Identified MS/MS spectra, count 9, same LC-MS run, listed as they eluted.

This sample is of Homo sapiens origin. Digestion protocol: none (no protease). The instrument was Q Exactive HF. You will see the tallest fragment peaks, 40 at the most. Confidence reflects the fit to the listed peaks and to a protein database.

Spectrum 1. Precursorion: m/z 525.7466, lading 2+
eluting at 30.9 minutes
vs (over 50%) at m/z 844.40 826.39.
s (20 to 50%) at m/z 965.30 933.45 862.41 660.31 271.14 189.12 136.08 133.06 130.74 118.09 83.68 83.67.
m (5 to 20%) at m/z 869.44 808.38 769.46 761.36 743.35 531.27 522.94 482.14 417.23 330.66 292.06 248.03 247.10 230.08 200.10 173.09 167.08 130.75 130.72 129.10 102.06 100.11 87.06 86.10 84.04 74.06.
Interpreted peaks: [(133.06, "y1"), (247.10, "y2"), (200.10, "b2"), (271.14, "b3"), (230.08, "y2-NH3"), (84.04, "imm(E-H2O)"), (86.10, "imm(L/I)"), (87.06, "imm(N)"), (102.06, "imm(E)"), (136.08, "imm(Y)")]
Sequence: AQALQEYNN
Confidence: 95%
Taxon: Homo sapiens

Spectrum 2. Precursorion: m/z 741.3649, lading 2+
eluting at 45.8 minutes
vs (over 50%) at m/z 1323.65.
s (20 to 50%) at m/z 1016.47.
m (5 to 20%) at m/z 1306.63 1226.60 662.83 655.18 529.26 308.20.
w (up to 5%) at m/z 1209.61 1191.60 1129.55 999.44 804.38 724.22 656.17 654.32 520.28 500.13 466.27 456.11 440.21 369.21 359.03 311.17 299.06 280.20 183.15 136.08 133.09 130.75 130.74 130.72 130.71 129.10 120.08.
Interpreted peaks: [(804.38, "y7"), (1016.47, "y9"), (1129.55, "y10"), (1226.60, "y11"), (1323.65, "y12"), (466.27, "b5"), (999.44, "y9-NH3"), (1306.63, "y12-NH3"), (308.20, "int(PPI)"), (520.28, "int(PPIPD)")]
Sequence: SAPPIPDSRLGEEN
Confidence: 90%
Taxon: Homo sapiens

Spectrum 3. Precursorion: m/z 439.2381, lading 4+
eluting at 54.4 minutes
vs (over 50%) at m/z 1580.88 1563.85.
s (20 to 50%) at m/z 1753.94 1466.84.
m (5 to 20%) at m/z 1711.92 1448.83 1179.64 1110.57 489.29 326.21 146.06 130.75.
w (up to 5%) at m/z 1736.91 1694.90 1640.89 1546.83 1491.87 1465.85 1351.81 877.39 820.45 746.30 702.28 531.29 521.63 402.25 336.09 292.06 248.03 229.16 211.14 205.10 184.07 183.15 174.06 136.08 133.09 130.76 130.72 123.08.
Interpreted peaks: [(402.25, "y3"), (531.29, "y4"), (1465.85, "y11"), (489.29, "y11^3+"), (1580.88, "y12"), (174.06, "b1"), (1110.57, "b8"), (1448.83, "y11-NH3"), (1563.85, "y12-NH3"), (146.06, "a1"), (1753.94, "precursor")]
Sequence: [Acetyl]-MDMKRRIHLELRN
Confidence: 90%
Taxon: Homo sapiens

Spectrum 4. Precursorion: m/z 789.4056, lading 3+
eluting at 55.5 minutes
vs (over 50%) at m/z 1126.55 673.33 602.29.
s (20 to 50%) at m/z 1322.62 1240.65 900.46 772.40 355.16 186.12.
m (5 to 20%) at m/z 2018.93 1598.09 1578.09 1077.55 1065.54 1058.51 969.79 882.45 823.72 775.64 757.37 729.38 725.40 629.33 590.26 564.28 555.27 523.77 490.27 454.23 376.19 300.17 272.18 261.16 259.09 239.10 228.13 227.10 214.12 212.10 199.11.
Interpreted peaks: [(376.19, "y3"), (602.29, "y5"), (673.33, "y6"), (772.40, "y7"), (900.46, "y8"), (1126.55, "y10"), (214.12, "b2"), (564.28, "b11^2+"), (1240.65, "b12"), (882.45, "y8-H2O"), (555.27, "b11-H2O^2+"), (186.12, "a2"), (199.11, "int(PE-CO)"), (227.10, "int(PE)"), (228.13, "int(QV)"), (355.16, "int(PEQ)"), (454.23, "int(PEQV)")]
Sequence: NVGQTAEKVEALPEQVAPESRN
Confidence: 90%
Taxon: Homo sapiens

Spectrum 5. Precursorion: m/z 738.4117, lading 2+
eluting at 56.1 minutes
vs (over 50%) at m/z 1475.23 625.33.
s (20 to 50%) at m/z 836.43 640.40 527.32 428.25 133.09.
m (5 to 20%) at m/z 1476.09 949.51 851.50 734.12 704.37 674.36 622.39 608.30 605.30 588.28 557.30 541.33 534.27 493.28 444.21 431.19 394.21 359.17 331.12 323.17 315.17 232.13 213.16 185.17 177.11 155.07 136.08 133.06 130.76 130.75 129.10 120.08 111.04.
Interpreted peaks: [(133.06, "y1"), (232.13, "y2"), (625.33, "y6"), (836.43, "y8"), (949.51, "y9"), (213.16, "b2"), (428.25, "b4"), (527.32, "b5"), (640.40, "b6"), (851.50, "b8"), (608.30, "y6-NH3"), (622.39, "b6-H2O"), (185.17, "a2"), (315.17, "int(VSQ)"), (323.17, "int(PPQ)"), (394.21, "int(PPQA)"), (493.28, "int(PPQAV)"), (534.27, "int(PNPPQ)"), (605.30, "int(PNPPQA)")]
Sequence: IVSQVLPNPPQAVN
Confidence: 99%
Taxon: Homo sapiens

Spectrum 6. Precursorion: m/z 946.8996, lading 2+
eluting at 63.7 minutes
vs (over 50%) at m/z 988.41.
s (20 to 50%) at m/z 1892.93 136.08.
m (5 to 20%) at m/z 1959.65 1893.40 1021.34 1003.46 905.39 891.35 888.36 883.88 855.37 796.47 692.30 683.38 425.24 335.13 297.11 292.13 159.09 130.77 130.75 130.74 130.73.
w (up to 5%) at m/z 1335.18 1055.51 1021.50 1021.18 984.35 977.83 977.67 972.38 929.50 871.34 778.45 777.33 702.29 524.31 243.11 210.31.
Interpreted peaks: [(297.11, "y2"), (891.35, "y7"), (988.41, "y8"), (292.13, "b2"), (905.39, "b7"), (702.29, "b6-NH3"), (888.36, "b7-NH3"), (243.11, "int(QN)"), (335.13, "int(YGN)"), (692.30, "int(PPYYGN)"), (136.08, "imm(Y)"), (159.09, "imm(W)")]
Sequence: YQNQGQWPPYYGNYD
Confidence: 90%
Taxon: Homo sapiens

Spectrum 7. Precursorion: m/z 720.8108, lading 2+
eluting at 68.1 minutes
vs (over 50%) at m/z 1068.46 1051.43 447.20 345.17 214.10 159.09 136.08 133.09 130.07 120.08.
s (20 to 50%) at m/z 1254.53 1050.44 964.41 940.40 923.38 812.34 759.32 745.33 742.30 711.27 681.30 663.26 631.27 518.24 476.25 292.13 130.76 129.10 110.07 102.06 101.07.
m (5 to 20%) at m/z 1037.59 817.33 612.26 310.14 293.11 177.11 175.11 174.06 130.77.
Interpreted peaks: [(310.14, "y2"), (447.20, "y3"), (518.24, "y4"), (681.30, "y5"), (812.34, "y6"), (940.40, "y7"), (1068.46, "y8"), (1254.53, "y9"), (292.13, "y2-H2O"), (293.11, "y2-NH3"), (1051.43, "y8-NH3"), (612.26, "b4-NH3"), (345.17, "a2"), (101.07, "imm(Q)"), (110.07, "imm(H)"), (136.08, "imm(Y)"), (159.09, "imm(W)")]
Sequence: WWQQMYAHQY
Confidence: 99%
Taxon: Homo sapiens

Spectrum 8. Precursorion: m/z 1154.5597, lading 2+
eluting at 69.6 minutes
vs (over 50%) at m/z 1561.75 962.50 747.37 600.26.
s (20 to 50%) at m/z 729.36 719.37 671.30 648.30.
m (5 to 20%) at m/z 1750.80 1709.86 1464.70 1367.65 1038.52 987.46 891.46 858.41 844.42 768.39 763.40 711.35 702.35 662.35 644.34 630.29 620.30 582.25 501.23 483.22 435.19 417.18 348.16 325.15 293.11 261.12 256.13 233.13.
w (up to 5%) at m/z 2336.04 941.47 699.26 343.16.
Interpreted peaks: [(600.26, "y5"), (671.30, "y6"), (1367.65, "y14"), (1464.70, "y15"), (1561.75, "y16"), (648.30, "b7"), (747.37, "b8"), (844.42, "b9"), (941.47, "b10"), (1038.52, "b11"), (582.25, "y5-H2O"), (630.29, "b7-H2O"), (729.36, "b8-H2O"), (620.30, "a7"), (719.37, "a8"), (233.13, "int(PY-CO)"), (256.13, "int(PAS)"), (261.12, "int(PY)"), (343.16, "int(PASS)"), (348.16, "int(PYS)"), (435.19, "int(PYSS)"), (501.23, "int(PASSSA)")]
Sequence: FPASSSAVPPPPSSVTGAAPYSSF
Confidence: 90%
Taxon: Homo sapiens

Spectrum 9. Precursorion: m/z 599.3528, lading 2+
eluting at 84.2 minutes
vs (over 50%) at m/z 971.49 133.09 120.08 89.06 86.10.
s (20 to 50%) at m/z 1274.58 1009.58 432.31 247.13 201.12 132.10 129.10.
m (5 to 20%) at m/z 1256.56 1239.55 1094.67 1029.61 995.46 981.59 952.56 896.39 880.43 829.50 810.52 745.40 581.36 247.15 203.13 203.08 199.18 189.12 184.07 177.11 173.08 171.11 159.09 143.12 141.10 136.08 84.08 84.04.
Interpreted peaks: [(189.12, "y2"), (829.50, "y8"), (1029.61, "y10"), (952.56, "b9"), (1009.58, "b10"), (171.11, "y2-H2O"), (141.10, "a2"), (981.59, "a10"), (84.08, "imm(K-NH3)"), (86.10, "imm(L/I)"), (159.09, "imm(W)")]
Sequence: APSLWKGLVGIG
Confidence: 90%
Taxon: Homo sapiens